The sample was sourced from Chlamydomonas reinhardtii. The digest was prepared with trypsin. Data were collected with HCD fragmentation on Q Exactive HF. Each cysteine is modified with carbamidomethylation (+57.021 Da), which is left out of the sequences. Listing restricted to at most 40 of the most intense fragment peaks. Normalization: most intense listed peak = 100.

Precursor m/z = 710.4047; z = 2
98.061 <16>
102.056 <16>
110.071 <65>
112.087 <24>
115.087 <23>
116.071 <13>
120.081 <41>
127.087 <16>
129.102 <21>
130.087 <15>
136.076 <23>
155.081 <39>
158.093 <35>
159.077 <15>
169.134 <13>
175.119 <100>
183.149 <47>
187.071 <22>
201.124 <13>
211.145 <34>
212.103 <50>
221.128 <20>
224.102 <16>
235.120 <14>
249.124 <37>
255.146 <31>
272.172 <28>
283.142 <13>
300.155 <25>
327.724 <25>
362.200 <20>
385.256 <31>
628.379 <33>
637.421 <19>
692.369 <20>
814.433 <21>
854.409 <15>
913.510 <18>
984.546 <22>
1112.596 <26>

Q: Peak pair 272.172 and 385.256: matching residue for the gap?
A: The distance between the peaks is 113.084, which fits the residue mass of leucine or isoleucine (L/I), 113.084.

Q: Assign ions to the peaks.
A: y1 at 175.119; y2 at 272.172; y3 at 385.256; y6 at 628.379; y8 at 814.433; y9 at 913.510; y10 at 984.546; y11 at 1112.596; y1-NH3 at 158.093; y2-NH3 at 255.146; Imm-R-NH3 at 112.087

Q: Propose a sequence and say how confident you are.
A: PPIQAVADSGVLPR
Est. probability: 98%